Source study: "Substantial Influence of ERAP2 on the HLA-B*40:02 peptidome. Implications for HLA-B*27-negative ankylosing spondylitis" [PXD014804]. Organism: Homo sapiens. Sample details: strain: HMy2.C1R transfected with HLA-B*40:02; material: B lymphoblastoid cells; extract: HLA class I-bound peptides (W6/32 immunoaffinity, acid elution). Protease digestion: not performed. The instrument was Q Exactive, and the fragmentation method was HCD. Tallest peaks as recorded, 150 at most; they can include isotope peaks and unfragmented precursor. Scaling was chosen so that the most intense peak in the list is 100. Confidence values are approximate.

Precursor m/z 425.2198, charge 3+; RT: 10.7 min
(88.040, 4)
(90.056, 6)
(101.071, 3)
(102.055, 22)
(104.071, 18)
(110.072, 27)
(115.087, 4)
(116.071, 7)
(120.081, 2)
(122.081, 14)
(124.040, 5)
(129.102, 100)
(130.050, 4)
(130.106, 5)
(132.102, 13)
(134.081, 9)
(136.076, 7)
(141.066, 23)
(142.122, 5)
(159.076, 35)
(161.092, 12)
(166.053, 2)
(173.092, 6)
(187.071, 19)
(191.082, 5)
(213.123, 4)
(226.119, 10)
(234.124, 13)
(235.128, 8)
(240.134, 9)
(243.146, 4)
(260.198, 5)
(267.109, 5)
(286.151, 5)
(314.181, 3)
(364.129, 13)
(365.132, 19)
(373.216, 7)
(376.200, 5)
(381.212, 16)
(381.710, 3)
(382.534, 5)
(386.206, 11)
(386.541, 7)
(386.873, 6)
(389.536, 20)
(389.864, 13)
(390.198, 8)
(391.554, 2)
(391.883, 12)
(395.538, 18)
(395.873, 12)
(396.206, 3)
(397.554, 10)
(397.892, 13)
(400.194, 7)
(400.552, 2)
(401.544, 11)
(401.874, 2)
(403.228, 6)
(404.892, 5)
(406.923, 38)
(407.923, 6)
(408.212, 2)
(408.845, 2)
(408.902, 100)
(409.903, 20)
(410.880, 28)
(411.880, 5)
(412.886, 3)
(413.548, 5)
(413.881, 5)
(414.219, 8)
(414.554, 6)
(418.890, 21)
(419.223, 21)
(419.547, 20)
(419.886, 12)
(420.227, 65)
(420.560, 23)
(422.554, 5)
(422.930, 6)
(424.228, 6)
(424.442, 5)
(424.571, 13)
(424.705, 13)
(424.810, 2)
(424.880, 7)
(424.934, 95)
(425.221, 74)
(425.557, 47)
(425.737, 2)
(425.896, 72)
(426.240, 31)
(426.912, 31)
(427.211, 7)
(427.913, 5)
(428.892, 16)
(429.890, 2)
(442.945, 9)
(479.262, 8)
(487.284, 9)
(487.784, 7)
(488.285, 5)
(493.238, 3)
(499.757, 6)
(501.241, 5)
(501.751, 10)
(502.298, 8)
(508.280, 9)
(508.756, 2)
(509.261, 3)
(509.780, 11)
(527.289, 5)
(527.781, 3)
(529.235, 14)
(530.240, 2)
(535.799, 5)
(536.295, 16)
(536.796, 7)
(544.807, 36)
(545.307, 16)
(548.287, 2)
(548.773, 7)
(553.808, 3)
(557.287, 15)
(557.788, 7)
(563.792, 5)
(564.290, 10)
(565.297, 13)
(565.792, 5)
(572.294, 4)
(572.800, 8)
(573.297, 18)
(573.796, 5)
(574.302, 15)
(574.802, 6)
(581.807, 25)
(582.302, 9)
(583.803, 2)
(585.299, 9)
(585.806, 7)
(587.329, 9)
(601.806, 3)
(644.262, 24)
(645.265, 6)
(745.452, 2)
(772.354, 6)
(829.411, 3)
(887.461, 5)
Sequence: RENEDKVNKAA (prob. 0.90)
Calculated mass: 1272.6422 Da
Mass error: -3.7 ppm
Bond coverage: 9 of 10
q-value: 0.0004
Taxon: Homo sapiens
Neutral mass: 1272.638 Da
Fragment assignments:
mz,ion
88.04,imm D
90.06,y1
102.06,imm E
161.09,y2
286.15,b2
373.22,y7^2
386.21,y4-17
400.19,b3
403.23,y4
419.22,precursor-18^3
419.55,precursor-17^3
425.22,precursor^3
425.56,precursor^3 iso1
427.21,b7-18^2
493.24,b8^2
501.24,a4
502.30,y5
529.24,b4
530.24,b4 iso1
548.29,b9-18^2
548.77,b9-17^2
557.29,b9^2
557.79,b9^2 iso1
583.80,b10-18^2
644.26,b5
645.27,b5 iso1
772.35,b6